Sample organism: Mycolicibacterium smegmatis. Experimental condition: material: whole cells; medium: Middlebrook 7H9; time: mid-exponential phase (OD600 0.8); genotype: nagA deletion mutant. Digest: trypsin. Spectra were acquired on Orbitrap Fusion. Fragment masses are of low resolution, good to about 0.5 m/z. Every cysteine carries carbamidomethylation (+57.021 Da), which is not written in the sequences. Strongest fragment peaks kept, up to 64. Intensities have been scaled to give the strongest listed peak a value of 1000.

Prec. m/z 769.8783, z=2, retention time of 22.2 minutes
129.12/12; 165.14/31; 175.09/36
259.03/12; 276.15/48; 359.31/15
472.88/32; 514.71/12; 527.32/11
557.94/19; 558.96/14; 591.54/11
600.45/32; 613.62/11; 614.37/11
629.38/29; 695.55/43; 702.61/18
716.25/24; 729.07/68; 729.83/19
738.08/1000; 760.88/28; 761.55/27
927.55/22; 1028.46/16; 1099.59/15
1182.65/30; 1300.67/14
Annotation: 175.09 = y1; 276.15 = b2; 472.88 = y8++; 629.38 = y5-NH3; 760.88 = p-H2O++; 927.55 = y8-NH3
Rank 1: FQM[+15.9949]ATGQLSNNRR 90%
Theoretical neutral mass: 1537.7420 Da
Explained intensity: 12%
Bond coverage: 3 of 12
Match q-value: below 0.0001
From protein: Large ribosomal subunit protein uL29 (rpmC, A0QSD9)
Residues: 34-46
Species: Mycolicibacterium smegmatis